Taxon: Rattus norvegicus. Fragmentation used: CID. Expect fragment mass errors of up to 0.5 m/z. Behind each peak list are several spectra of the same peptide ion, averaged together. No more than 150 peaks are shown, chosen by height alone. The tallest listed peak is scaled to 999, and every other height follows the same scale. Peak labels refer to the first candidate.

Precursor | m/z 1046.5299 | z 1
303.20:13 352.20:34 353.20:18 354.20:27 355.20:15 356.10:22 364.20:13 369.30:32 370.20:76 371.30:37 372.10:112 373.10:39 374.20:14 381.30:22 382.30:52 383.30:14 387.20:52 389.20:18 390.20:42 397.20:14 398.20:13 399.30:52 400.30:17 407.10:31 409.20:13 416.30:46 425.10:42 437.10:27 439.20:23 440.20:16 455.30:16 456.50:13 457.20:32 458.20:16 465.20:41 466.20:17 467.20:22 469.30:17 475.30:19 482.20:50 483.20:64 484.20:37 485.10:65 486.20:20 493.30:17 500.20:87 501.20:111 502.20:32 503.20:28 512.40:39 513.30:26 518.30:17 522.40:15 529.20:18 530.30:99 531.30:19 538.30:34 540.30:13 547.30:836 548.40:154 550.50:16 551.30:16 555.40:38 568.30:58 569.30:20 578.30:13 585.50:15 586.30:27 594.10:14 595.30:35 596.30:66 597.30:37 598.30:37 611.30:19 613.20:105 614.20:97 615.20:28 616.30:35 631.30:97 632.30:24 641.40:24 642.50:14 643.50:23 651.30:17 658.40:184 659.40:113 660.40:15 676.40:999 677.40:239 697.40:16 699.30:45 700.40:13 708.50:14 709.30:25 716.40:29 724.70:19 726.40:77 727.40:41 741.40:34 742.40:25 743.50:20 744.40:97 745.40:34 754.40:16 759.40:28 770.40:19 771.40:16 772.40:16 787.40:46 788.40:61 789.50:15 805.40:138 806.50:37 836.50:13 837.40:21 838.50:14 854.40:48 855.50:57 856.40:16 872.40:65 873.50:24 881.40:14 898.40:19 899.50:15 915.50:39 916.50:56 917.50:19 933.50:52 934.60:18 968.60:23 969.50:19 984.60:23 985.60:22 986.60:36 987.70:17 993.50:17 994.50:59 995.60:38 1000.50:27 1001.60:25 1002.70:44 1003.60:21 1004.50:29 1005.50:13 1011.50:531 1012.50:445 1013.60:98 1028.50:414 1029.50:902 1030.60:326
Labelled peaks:
- 547.30: y4+
- 676.40: y5+ +E
- 805.40: y6+ +E
- 500.20: b4+
- 631.30: b5+ +M
- 744.40: b6+ +L
- 530.30: y4-NH3+
- 658.40: y5-H2O+
- 613.20: b5-H2O+
- 1028.50: precursor-H2O+
- 1029.50: precursor-NH3+
- 531.30: y4-NH3+ M+1
- 548.40: y4+ M+1
- 632.30: b5+ M+1
- 677.40: y5+ M+1
- 745.40: b6+ M+1
- 806.50: y6+ M+1
Suggested sequence: LQEEMLQR
Probability: 99%
Alternatives: none close
PTMs: none
Elemental formula: C43H75N13O15S
Calculated mass: 1045.5226 Da
Protein match: Vimentin (Vim, P31000)
Taxon: Rattus norvegicus
Order not shown by the fragments: L1-Q2, Q7-R8